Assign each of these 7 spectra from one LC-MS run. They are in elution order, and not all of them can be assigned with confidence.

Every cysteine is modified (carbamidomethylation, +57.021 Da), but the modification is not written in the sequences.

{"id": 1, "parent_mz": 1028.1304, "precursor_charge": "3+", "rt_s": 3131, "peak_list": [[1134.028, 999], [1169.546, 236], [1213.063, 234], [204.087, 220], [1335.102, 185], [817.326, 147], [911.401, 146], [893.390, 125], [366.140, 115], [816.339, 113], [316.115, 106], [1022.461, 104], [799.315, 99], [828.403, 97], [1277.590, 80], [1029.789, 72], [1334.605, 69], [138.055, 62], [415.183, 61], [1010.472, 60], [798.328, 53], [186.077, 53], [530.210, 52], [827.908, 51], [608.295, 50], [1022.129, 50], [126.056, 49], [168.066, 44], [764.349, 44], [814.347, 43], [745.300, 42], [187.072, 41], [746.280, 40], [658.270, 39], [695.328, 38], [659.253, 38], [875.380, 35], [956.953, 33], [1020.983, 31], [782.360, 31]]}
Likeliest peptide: GEEVDQSAPEQEQ[+0.9840]PATVSHEEEQASTIR
Match confidence: 45%
Also possible: GEEVDQSAPEQEQPATVSHEEEQ[+0.9840]ASTIR (30%); GEEVDQSAPEQ[+0.9840]EQPATVSHEEEQASTIR (10%)
The doubt is over which residue is modified.
Fragment assignments (best match): 187.072 [b2], 316.115 [b3], 415.183 [b4], 530.210 [b5], 658.270 [b6], 745.300 [b7], 798.328 [b8-H2O], 799.315 [b8-NH3], 816.339 [b8], 827.908 [y15++], 828.403 [y15++ isotope], 956.953 [y17++], 1020.983 [y18++], 1022.129 [precursor-H2O+++], 1022.461 [precursor-NH3+++], 1134.028 [y20++], 1169.546 [y21++], 1213.063 [y22++], 1334.605 [y24++], 1335.102 [y24++ isotope]

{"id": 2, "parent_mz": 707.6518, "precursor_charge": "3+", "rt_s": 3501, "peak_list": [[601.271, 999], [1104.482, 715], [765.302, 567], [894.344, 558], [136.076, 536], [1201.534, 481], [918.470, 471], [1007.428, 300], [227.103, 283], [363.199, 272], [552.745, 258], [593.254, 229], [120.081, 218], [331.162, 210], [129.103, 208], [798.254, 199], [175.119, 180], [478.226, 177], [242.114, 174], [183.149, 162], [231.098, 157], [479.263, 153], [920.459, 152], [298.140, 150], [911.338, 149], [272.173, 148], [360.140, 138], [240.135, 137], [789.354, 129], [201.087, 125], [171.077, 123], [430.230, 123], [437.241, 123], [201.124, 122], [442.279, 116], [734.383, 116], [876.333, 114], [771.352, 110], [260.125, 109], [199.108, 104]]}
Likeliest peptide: TSAAVTEEMPPLEGDDDTSR
Match confidence: 99%
Molecular formula: C85H137N23O38S | Cleavages seen: 12 of 19
Fragment assignments: 171.077 [b2-H2O], 175.119 [y1], 201.124 [int. VT], 231.098 [int. TE], 242.114 [b3-H2O], 260.125 [b3], 331.162 [b4], 360.140 [int. TEE], 363.199 [y3], 430.230 [b5], 437.241 [int. PPLE], 478.226 [y4], 552.745 [y10++], 593.254 [y5], 601.271 [y11++], 765.302 [y7], 771.352 [b8-H2O], 876.333 [y8-H2O], 894.344 [y8], 1007.428 [y9], 1104.482 [y10], 1201.534 [y11]

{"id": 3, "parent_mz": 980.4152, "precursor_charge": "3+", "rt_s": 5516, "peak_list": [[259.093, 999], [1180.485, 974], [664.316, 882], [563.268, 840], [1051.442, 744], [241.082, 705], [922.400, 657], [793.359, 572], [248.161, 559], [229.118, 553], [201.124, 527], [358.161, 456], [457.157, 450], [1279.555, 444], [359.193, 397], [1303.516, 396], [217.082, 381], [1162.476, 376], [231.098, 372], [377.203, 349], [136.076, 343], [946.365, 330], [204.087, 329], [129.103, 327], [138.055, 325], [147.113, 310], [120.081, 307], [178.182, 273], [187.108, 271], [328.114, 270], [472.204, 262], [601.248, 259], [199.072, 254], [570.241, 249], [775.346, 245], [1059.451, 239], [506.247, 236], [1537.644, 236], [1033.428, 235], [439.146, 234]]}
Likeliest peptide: EQ[+0.9840]SELDQDLEDVEEVEEEETGEETK
Match confidence: 95%
Molecular formula: C118H183N27O60 | Cleavages seen: 16 of 24 | Protein's organism: Mus musculus
Fragment assignments: 129.103 [y1-H2O], 147.113 [y1], 199.072 [int. Q[+0.9840]S-H2O], 201.124 [int. LD-CO], 217.082 [int. Q[+0.9840]S], 229.118 [int. LD], 231.098 [a2], 241.082 [b2-H2O], 248.161 [y2], 259.093 [b2], 328.114 [b3-H2O], 358.161 [int. ELD], 359.193 [y3-H2O], 377.203 [y3], 457.157 [b4-H2O], 472.204 [int. LDQD], 506.247 [y4], 563.268 [y5], 570.241 [b5-H2O], 664.316 [y6], 775.346 [y7-H2O], 793.359 [y7], 922.400 [y8], 946.365 [b8], 1033.428 [y9-H2O], 1051.442 [y9], 1059.451 [b9], 1162.476 [y10-H2O], 1180.485 [y10], 1279.555 [y11], 1303.516 [b11], 1537.644 [y13]

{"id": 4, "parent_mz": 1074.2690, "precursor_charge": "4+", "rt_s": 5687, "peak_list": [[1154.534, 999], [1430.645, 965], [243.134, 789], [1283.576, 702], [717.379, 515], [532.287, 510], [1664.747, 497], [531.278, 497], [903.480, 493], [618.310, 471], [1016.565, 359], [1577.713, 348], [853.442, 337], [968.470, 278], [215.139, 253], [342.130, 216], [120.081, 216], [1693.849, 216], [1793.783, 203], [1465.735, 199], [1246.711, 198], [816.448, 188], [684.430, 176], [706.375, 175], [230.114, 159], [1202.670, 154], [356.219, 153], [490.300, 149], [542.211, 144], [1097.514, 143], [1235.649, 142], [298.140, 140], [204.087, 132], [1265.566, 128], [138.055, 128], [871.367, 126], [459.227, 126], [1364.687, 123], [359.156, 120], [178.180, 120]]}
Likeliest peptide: TQEPAEPQ[+0.9840]KDELLGFTDQSFSPEDAESLSVLSVVSPDTAK with an M+1 precursor
Match confidence: 25%
Also possible: TQEPAEPQKDELLGFTDQ[+0.9840]SFSPEDAESLSVLSVVSPDTAK with an M+1 precursor (20%); TQEPAEPQ[+0.9840]KDELLGFTDQ[+0.9840]SFSPEDAESLSVLSVVSPDTAK (10%)
A deamidated peptide is hard to tell from a heavier isotope of the unmodified one.
Fragment assignments (best match): 120.081 [Imm-F], 230.114 [b2], 298.140 [int. EPA], 342.130 [b3-NH3], 356.219 [int. ELL], 359.156 [b3], 531.278 [y5], 542.211 [int. PEDAE], 618.310 [y6], 717.379 [y7], 816.448 [y8], 903.480 [y9], 1016.565 [y10], 1202.670 [y12]

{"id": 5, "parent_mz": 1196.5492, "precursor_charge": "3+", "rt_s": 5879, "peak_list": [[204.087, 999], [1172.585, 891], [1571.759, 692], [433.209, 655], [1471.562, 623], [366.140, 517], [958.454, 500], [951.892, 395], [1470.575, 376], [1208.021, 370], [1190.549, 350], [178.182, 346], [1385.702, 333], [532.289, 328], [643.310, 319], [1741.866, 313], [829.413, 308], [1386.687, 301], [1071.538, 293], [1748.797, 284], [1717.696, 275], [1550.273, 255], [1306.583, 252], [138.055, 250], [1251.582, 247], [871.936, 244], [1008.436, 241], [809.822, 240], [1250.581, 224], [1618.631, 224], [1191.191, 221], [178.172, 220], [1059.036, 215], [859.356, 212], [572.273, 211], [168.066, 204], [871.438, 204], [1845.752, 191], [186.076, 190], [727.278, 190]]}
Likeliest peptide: HDSEQDNSDN[+0.9840]NTIFVQGLGENVTIESVADYFK with an M+1 precursor
Match confidence: 90%
Molecular formula: C153H228N40O60 | Cleavages seen: 13 of 31
Fragment assignments: 572.273 [y4], 643.310 [y5], 727.278 [b13-H2O++], 809.822 [b14++], 829.413 [y7], 859.356 [b15++], 871.438 [y16++], 871.936 [y16++ isotope], 951.892 [b17++], 958.454 [y8], 1008.436 [b18++], 1071.538 [y9], 1172.585 [y10], 1208.021 [b22++], 1306.583 [b24-NH3++], 1385.702 [y12], 1471.562 [b13], 1571.759 [y14], 1618.631 [b14], 1717.696 [b15], 1741.866 [y16], 1845.752 [b16]

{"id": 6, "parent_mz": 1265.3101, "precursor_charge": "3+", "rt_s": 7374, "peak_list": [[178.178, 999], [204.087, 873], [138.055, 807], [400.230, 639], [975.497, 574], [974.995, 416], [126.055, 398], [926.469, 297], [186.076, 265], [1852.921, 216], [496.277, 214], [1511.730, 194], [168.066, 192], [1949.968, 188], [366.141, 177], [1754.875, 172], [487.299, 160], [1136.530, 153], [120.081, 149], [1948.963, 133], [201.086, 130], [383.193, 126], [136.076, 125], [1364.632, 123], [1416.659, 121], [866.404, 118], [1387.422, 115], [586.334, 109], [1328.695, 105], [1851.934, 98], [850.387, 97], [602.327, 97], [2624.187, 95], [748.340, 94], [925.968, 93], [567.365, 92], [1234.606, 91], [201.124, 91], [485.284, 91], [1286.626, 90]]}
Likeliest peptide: EALSIIGDINTTTVSTPMPPPVDDSWLQVQ[+0.9840]SVPAGR with an M+1 precursor
Match confidence: 45%
Also possible: EALSIIGDIN[+0.9840]TTTVSTPMPPPVDDSWLQ[+0.9840]VQSVPAGR (5%); EALSIIGDIN[+0.9840]TTTVSTPMPPPVDDSWLQVQ[+0.9840]SVPAGR (5%)
Fragment assignments (best match): 201.086 [b2], 383.193 [b4-H2O], 400.230 [y4], 496.277 [b5-H2O], 586.334 [y6], 926.469 [y17++], 974.995 [y18++], 975.497 [y18++ isotope], 1328.695 [y12], 1754.875 [y16], 1851.934 [y17], 1948.963 [y18], 1949.968 [y18 isotope]

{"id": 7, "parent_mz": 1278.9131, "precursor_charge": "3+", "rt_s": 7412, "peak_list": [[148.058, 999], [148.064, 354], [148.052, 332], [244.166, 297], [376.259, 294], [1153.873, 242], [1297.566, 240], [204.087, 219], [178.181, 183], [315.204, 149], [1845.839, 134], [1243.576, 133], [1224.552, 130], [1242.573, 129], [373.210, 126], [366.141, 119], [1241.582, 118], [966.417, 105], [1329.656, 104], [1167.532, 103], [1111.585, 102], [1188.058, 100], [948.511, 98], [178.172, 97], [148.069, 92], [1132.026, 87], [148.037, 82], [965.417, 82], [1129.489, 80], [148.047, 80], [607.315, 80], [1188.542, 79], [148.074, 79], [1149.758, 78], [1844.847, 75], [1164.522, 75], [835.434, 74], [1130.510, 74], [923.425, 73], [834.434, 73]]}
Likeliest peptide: SIQYTDAGEYVCTASNTIGQDSQSM[+15.9949]YLEVQ[+0.9840]YAPK
Match confidence: 60%
Fragment assignments: 244.166 [y2], 315.204 [y3], 607.315 [y5], 835.434 [y7], 948.511 [y8], 965.417 [b9], 1111.585 [y9], 1224.552 [y22++], 1241.582 [y10-NH3]

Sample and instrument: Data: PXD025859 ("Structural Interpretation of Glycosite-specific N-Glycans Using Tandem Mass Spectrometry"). Sample details: organism: Mus musculus; material: brain; treatment: sialidase. Enzymatic digestion was performed using trypsin. These are HCD spectra acquired on Orbitrap Fusion Lumos.